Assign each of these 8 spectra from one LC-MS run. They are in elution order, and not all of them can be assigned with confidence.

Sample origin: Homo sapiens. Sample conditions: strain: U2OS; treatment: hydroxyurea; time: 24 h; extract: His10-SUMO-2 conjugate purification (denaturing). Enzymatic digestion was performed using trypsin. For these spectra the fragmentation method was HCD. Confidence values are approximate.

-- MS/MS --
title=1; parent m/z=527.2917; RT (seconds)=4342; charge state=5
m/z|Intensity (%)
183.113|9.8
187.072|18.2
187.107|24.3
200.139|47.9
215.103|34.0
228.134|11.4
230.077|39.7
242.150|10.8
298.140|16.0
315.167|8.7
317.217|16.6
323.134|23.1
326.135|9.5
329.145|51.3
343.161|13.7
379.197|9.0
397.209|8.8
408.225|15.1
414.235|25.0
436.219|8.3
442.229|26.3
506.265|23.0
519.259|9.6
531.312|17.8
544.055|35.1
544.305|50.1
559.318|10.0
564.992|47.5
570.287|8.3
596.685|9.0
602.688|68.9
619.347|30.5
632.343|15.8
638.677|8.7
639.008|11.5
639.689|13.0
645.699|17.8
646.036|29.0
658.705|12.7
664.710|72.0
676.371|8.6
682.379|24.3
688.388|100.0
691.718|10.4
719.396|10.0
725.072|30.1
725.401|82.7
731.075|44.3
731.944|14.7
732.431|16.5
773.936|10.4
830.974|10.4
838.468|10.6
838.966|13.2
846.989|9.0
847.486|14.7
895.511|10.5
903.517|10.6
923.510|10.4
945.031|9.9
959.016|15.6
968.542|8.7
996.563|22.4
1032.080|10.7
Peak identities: {"317.217": "y3 +GLK", "731.944": "y13 2+", "531.312": "y14 3+ +E", "846.989": "y15 2+ +T", "564.992": "y15 3+", "903.517": "y16 2+ +L", "602.688": "y16 3+", "645.699": "y17 3+ +E", "996.563": "y18 2+ +G", "664.710": "y18 3+", "1032.080": "y19 2+ +A", "688.388": "y19 3+", "731.075": "y20 3+ +Q", "215.103": "b2 +VD", "329.145": "b3 +N", "442.229": "b4 +I", "570.287": "b5 +Q", "838.468": "y15-NH3 2+", "187.107": "a2", "414.235": "a4", "187.072": "int. GE", "200.139": "int. NI-CO", "228.134": "int. NI", "230.077": "int. DN", "242.150": "int. IQ", "343.161": "int. DNI", "646.036": "y17 3+ iso1", "838.966": "y15-NH3 2+ iso1", "847.486": "y15 2+ iso1"}
Best hit: VDNIQAGELTEGIWRRVALGHGLK - 90%
Organism: Homo sapiens
Precursor neutral mass: 2631.422 Da

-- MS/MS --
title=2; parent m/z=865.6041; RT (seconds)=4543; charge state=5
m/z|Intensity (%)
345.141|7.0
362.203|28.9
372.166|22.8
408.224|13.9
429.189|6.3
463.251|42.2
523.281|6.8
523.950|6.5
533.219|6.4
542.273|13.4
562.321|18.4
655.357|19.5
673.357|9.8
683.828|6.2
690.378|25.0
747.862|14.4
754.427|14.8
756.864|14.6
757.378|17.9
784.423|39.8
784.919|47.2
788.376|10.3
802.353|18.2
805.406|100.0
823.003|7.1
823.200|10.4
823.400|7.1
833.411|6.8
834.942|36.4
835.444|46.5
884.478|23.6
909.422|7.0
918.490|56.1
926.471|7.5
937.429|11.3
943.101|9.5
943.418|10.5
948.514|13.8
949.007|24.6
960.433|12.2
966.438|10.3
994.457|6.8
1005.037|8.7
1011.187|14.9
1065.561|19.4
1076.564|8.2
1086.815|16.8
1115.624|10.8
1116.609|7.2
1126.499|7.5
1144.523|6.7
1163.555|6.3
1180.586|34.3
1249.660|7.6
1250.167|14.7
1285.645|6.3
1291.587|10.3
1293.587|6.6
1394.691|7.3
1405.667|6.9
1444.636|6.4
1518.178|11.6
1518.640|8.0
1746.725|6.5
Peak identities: {"362.203": "y3 +SQK", "463.251": "y4 +T", "562.321": "y5 +V", "690.378": "y6 +Q", "805.406": "y7 +D", "918.490": "y8 +L", "1065.561": "y9 +F", "1180.586": "y10 +D", "372.166": "b3 +SHF", "429.189": "b4 +G", "542.273": "b5 +L", "655.357": "b6 +I", "754.427": "b7 +V", "926.471": "b9 +GD", "756.864": "b14 2+", "909.422": "b26 3+", "943.101": "b27 3+ +T", "1086.815": "b31 3+", "673.357": "y6-NH3", "788.376": "y7-NH3", "1163.555": "y10-NH3", "747.862": "b14-H2O 2+", "345.141": "int. ETN"}
Best hit: SHFGLIVGDSQHSFPFSGDETNHASATSTQDFLDQVTSQK via the M+1 peak - 80%; alternatively SHFGLIVGDSQHSFPFSGDETN[+0.9840]HASATSTQDFLDQVTSQK - 5%; alternatively none of these - 15%
Deamidation and a 13C precursor both add about 1 Da.
Organism: Homo sapiens
Precursor neutral mass: 4322.984 Da (M+1 peak)

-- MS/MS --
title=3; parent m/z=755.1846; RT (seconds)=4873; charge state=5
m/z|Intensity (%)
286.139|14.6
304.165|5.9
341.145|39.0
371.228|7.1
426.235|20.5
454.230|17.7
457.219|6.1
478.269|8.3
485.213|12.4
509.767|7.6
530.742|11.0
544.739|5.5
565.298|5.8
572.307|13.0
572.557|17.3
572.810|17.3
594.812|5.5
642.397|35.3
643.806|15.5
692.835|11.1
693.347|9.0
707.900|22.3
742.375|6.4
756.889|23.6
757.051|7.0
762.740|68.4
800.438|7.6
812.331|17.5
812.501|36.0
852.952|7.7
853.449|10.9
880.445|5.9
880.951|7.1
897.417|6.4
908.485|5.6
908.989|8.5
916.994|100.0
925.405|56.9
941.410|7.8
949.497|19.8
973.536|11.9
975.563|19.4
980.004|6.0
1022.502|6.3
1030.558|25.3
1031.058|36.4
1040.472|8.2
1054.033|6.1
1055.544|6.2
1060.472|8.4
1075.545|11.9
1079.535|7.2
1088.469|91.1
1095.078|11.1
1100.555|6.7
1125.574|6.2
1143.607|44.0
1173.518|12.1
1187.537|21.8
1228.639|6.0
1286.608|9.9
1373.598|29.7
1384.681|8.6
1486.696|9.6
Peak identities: {"642.397": "y5", "812.501": "y7 +GI", "975.563": "y8 +Y", "916.994": "y15 2+", "973.536": "y16 2+ +I", "1030.558": "y17 2+ +N", "1095.078": "y18 2+ +E", "1143.607": "y19 2+ +P", "762.740": "y19 3+", "800.438": "y20 3+ +L", "485.213": "b4", "925.405": "b8", "1088.469": "b9 +Y", "544.739": "b9 2+", "1187.537": "b10 +V", "1373.598": "b12 +EG", "1486.696": "b13 +L", "371.228": "y3-H2O", "572.810": "y9-NH3 2+", "908.485": "y15-NH3 2+", "457.219": "a4", "1060.472": "a9", "286.139": "int. VEG", "341.145": "int. PEN", "454.230": "int. LPEN", "908.989": "y15-NH3 2+ iso1", "1031.058": "y17 2+ iso1"}
Best hit: FEAHPN[+0.9840]DLYVEGLPENIPFRSPSWYGIPRLEK - 90%
Organism: Homo sapiens
Precursor neutral mass: 3770.887 Da

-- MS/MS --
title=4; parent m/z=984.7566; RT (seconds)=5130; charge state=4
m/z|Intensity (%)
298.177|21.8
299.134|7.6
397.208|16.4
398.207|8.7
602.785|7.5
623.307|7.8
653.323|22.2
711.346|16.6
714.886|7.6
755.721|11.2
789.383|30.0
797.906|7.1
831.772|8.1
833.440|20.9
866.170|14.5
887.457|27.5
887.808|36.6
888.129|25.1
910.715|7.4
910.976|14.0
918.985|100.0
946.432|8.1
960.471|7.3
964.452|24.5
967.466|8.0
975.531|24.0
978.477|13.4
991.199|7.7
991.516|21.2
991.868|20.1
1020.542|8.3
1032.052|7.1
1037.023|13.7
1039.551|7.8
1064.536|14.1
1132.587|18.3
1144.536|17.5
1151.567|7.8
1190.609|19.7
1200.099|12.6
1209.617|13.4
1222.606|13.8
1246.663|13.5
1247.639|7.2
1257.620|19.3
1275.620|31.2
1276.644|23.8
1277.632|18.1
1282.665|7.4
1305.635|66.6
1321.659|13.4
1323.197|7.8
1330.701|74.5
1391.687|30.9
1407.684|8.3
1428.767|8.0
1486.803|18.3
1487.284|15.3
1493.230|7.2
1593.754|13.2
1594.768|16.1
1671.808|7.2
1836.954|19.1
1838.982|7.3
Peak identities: {"1428.767": "y12", "714.886": "y12 2+", "1836.954": "y16", "918.985": "y16 2+", "975.531": "y17 2+ +L", "1039.551": "y18 2+ +Q", "1132.587": "y19 2+ +W", "1246.663": "y21 2+ +LD", "1330.701": "y23 2+ +PA", "887.457": "y23 3+", "991.199": "y26 3+ +PTL", "298.177": "b3 +PLS", "964.452": "b9", "1275.620": "b12 +PTL", "1671.808": "b16", "946.432": "b9-H2O", "1144.536": "b11-H2O", "1257.620": "b12-H2O", "397.208": "int. PALD", "711.346": "int. PALDWQ"}
Best hit: PLSPTSYMSPTLPALDWQLPSHSGPYELRIEVQPK via the M+1 peak - 90%
Organism: Homo sapiens
Precursor neutral mass: 3934.997 Da (M+1 peak)

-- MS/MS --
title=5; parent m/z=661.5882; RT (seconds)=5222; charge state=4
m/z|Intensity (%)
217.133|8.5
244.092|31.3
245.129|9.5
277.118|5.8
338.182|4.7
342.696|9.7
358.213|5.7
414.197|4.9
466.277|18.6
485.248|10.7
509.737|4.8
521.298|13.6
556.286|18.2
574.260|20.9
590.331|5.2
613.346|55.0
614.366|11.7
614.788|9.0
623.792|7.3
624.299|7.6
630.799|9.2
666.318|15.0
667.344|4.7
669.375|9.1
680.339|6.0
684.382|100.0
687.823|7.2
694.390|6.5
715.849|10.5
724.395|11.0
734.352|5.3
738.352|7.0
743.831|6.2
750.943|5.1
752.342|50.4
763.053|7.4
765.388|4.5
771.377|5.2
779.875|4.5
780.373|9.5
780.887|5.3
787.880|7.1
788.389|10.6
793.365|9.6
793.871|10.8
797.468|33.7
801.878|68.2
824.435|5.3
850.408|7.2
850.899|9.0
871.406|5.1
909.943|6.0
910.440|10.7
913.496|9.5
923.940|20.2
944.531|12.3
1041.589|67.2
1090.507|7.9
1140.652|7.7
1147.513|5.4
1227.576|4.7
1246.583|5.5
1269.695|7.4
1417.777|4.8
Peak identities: {"466.277": "y3 +YRK", "613.346": "y4 +F", "684.382": "y5 +A", "342.696": "y5 2+", "797.468": "y6 +I", "944.531": "y7 +F", "1041.589": "y8 +P", "521.298": "y8 2+", "1140.652": "y9 +V", "1269.695": "y10 +E", "763.053": "y18 3+", "824.435": "y20 3+ +AL", "244.092": "b2 +[+43.0058]-EA", "414.197": "b4 +LG", "1090.507": "b9", "1227.576": "b10 +H", "687.823": "b11 2+ +F", "752.342": "b12 2+ +E", "801.878": "b13 2+ +V", "850.408": "b14 2+ +P", "923.940": "b15 2+ +F", "743.831": "b12-NH3 2+", "793.365": "b13-NH3 2+", "217.133": "int. PF-CO", "245.129": "int. PF", "277.118": "int. FE", "358.213": "int. PFI", "793.871": "b13-NH3 2+ iso1"}
Best hit: [+43.0058]-EALGFMRNQHFEVPFIAFYRK - 99%
Organism: Homo sapiens
Precursor neutral mass: 2642.324 Da

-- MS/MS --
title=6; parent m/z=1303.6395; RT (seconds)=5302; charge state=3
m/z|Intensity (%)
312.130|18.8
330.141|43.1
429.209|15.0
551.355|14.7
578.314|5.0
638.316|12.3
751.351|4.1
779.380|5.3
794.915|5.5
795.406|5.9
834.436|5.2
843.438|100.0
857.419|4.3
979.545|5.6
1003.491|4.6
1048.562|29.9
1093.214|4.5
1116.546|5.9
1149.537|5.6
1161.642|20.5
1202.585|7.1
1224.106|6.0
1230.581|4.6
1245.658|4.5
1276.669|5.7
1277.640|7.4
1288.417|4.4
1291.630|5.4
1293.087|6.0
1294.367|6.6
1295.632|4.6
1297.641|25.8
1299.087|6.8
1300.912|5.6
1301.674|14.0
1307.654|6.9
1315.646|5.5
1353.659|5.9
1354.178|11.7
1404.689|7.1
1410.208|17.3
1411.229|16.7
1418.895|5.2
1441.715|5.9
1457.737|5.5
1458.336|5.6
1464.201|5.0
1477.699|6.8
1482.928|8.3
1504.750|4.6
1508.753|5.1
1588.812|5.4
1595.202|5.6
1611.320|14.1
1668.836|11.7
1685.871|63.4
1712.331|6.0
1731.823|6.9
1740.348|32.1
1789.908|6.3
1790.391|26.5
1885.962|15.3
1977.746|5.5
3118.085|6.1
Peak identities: {"1048.562": "y9", "1161.642": "y10 +I", "1276.669": "y11 +D", "1588.812": "y14 +PSQ", "794.915": "y14 2+", "1685.871": "y15 +P", "843.438": "y15 2+", "1885.962": "y17 +SL", "1353.659": "y24 2+", "1410.208": "y25 2+ +L", "1740.348": "y32 2+", "1789.908": "y33 2+ +V", "330.141": "b3 +NSQ", "429.209": "b4 +V", "1315.646": "b13", "1668.836": "y15-NH3", "834.436": "y15-H2O 2+", "1457.737": "y26-H2O 2+", "1731.823": "y32-NH3 2+", "312.130": "b3-H2O", "1297.641": "precursor-NH3 3+", "638.316": "int. PPSQDI"}
Best hit: NSQVGSDNSSILLFDSTQESLPPSQDIPAIFREGMK via the M+1 peak - 45%; alternatively NSQVGSDNSSILLFDSTQ[+0.9840]ESLPPSQDIPAIFREGMK - 45%
Deamidation and a 13C precursor both add about 1 Da.
Organism: Homo sapiens
Precursor neutral mass: 3907.897 Da (M+1 peak)

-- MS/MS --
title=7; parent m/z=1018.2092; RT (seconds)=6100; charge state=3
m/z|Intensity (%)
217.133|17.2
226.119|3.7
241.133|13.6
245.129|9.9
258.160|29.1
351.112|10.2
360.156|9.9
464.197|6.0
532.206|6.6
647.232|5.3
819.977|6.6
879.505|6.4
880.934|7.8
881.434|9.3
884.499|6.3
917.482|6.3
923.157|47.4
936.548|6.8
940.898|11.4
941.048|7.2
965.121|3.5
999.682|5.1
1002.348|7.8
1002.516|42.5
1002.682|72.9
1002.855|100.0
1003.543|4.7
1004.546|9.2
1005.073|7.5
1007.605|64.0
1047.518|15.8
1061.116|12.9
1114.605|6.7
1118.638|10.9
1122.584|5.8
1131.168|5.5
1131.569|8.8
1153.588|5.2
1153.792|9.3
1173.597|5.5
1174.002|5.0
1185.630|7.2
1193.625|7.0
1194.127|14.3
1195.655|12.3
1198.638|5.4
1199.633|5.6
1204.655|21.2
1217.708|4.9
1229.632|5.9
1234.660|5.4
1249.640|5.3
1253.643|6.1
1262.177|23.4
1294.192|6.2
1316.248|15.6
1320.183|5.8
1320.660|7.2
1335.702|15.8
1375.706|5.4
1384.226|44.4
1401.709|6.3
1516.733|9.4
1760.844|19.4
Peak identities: {"1007.605": "y8", "1061.116": "y17 2+", "1118.638": "y18 2+ +D", "1204.655": "y20 2+ +GD", "1262.177": "y21 2+ +D", "1335.702": "y22 2+ +F", "1384.226": "y23 2+ +P", "923.157": "y23 3+", "1217.708": "y10-H2O", "1195.655": "y20-H2O 2+", "1253.643": "y21-NH3 2+", "1375.706": "y23-NH3 2+", "258.160": "a2", "360.156": "int. PFD", "532.206": "int. PFDGD", "647.232": "int. PFDGDD"}
Best hit: WVPFDGDDIQLEFVRIDPFVRTFLK - 90%
Organism: Homo sapiens
Precursor neutral mass: 3051.606 Da

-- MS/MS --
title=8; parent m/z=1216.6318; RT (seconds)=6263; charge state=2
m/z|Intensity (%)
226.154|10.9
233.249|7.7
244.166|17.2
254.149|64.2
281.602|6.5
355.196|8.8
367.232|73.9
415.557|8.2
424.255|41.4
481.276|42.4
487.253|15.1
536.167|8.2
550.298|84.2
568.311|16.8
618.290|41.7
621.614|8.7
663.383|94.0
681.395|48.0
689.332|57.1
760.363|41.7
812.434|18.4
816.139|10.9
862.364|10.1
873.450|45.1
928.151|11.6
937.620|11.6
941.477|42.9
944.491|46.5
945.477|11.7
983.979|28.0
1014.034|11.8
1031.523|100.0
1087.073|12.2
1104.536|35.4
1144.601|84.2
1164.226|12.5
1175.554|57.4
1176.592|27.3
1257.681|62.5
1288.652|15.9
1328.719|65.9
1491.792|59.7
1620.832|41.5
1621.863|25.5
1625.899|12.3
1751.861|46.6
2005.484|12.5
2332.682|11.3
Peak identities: {"244.166": "y2 +PK", "487.253": "y4 +NE", "618.290": "y5 +M", "689.332": "y6 +A", "760.363": "y7 +A", "873.450": "y8 +I", "944.491": "y9 +A", "1031.523": "y10 +S", "1144.601": "y11 +L", "1257.681": "y12 +I", "1328.719": "y13 +A", "1491.792": "y14 +Y", "1620.832": "y15 +E", "1751.861": "y16 +M", "254.149": "b2 +[+43.0058]-PL", "367.232": "b3 +L", "424.255": "b4 +G", "481.276": "b5 +G", "568.311": "b6 +S", "681.395": "b7 +L", "812.434": "b8 +M", "941.477": "b9 +E", "1104.536": "b10 +Y", "1175.554": "b11 +A", "1288.652": "b12 +I", "355.196": "y3-H2O", "550.298": "b6-H2O", "663.383": "b7-H2O", "226.154": "a2"}
Best hit: [+43.0058]-PLLGGSLMEYAILSAIAAMNEPK - 99%
Organism: Homo sapiens
Precursor neutral mass: 2431.249 Da